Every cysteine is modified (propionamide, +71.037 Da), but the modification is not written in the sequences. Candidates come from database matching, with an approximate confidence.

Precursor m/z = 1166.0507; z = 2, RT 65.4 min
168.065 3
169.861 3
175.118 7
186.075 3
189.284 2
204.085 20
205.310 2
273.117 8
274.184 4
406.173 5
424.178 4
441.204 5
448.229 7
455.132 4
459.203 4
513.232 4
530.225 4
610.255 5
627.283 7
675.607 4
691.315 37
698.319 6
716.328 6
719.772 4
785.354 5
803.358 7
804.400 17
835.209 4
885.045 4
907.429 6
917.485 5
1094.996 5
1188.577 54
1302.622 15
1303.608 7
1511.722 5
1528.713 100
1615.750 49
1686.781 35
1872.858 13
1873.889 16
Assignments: 1528.713 = y(12); 1188.577 = y(9); 1615.750 = y(13); 691.315 = y(5); 1686.781 = y(14); 804.400 = y(6); 1302.622 = y(10); 1872.858 = y(15); 273.117 = internal GSQ; 627.283 = b(6)-H2O; 448.229 = y(3); 803.358 = b(8); 175.118 = y(1); 716.328 = b(7); 698.319 = b(7)-H2O; 785.354 = b(8)-H2O; 917.485 = y(7); 441.204 = b(5)-H2O; 274.184 = y(2)
Ranked matches: {"SVGSQWASPENPCLINECVR": 0.99}
Molecular formula: C98H155N29O33S2; Calculated mass: 2330.0784 Da; Precursor error: +3.6 ppm; Bond coverage: 12 of 19; Protein match: von Willebrand factor (VWF, P04275); Position in protein: 2516-2535; Species: Homo sapiens; Stretches of unproven order: S1-Q5, P9-E10, P12-C13, N16-E17

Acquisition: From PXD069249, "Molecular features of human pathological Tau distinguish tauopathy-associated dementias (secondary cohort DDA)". The sample was taken from Homo sapiens. Recorded for this sample: material: brain tissue, Brodmann area 39; extract: sarkosyl-insoluble fraction; clinical group: Pick's disease. Digestion: trypsin. Instrument: Q Exactive HF; fragmentation: HCD.